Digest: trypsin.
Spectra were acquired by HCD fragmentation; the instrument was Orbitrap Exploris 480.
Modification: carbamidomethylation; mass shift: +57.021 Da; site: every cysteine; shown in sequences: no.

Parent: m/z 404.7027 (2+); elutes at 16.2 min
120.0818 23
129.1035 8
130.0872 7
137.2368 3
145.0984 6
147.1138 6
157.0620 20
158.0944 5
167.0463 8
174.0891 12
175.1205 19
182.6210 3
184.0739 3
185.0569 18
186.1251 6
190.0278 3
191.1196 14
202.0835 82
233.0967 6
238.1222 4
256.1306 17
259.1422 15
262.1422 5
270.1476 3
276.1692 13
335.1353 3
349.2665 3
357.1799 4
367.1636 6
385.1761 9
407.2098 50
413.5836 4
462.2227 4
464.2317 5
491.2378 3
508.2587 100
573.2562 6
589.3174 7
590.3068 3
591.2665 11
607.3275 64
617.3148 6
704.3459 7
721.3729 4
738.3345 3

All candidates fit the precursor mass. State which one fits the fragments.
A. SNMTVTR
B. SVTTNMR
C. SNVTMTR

The peptide is SNVTMTR (C).

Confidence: very strong
Annotation: y1-NH3 at 158.0944; a2 at 174.0891; y1 at 175.1205; b2-H2O at 184.0739; b2-NH3 at 185.0569; b2 at 202.0835; internal TM at 233.0967; y2-NH3 at 259.1422; y2 at 276.1692; b4-NH3 at 385.1761; y3 at 407.2098; y4 at 508.2587; y5-H2O at 589.3174; y5-NH3 at 590.3068; y5 at 607.3275; y6-NH3 at 704.3459; y6 at 721.3729